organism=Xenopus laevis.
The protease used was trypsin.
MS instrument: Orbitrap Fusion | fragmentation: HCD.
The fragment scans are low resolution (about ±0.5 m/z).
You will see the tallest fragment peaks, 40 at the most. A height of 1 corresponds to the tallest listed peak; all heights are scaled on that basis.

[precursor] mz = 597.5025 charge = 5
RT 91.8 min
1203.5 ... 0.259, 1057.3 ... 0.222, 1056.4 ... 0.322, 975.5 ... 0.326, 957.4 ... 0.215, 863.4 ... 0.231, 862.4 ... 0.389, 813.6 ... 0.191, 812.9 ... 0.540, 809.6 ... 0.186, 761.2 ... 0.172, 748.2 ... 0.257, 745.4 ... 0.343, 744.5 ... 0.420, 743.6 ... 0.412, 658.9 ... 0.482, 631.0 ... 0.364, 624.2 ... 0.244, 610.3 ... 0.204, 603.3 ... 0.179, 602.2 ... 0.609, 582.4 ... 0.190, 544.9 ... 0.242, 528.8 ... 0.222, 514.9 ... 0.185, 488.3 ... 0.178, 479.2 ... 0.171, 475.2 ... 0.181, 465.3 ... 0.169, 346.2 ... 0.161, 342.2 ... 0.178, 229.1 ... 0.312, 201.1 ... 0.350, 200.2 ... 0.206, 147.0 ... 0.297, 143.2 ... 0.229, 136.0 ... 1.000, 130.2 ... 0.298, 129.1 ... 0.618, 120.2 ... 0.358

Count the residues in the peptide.
The peptide has 26 residues.

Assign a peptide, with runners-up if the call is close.
SSDNAPQKEVYFMGLIDILTHYDAKK (99%)

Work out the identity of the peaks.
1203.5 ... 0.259 [y10], 1057.3 ... 0.222 [b10 isotope], 1056.4 ... 0.322 [b10], 975.5 ... 0.326 [y8], 957.4 ... 0.215 [b9], 863.4 ... 0.231 [y7 isotope], 862.4 ... 0.389 [y7], 813.6 ... 0.191 [unknown], 812.9 ... 0.540 [unknown], 809.6 ... 0.186 [y14++], 761.2 ... 0.172 [y6], 748.2 ... 0.257 [unknown], 745.4 ... 0.343 [unknown], 744.5 ... 0.420 [unknown], 743.6 ... 0.412 [y13++], 658.9 ... 0.482 [y11++], 631.0 ... 0.364 [unknown], 624.2 ... 0.244 [y5], 610.3 ... 0.204 [b11++], 603.3 ... 0.179 [unknown], 602.2 ... 0.609 [y10++], 582.4 ... 0.190 [unknown], 544.9 ... 0.242 [y9++], 528.8 ... 0.222 [b10++], 514.9 ... 0.185 [unknown], 488.3 ... 0.178 [y8++], 479.2 ... 0.171 [b9++], 475.2 ... 0.181 [b5], 465.3 ... 0.169 [unknown], 346.2 ... 0.161 [y3], 342.2 ... 0.178 [unknown], 229.1 ... 0.312 [unknown], 201.1 ... 0.350 [unknown], 200.2 ... 0.206 [unknown], 147.0 ... 0.297 [y1], 143.2 ... 0.229 [unknown], 136.0 ... 1.000 [imm. Y], 130.2 ... 0.298 [unknown], 129.1 ... 0.618 [y1-H2O], 120.2 ... 0.358 [unknown]

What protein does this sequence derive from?
Phosphatidylinositol 5-phosphate 4-kinase type-2 gamma (pip4k2c, Q5PQ01), residues 356 to 381; it is shared, with other genes numbering 1.

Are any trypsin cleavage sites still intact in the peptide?
The number of missed sites is 2: after K8 and K25.

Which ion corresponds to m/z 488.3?
At m/z 488.3 the ion is y8++, which denotes the last 8 residues (LTHYDAKK), charge 2+.

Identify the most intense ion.
The ion imm. Y gives the peak at m/z 136.0; it corresponds to the immonium ion of tyrosine.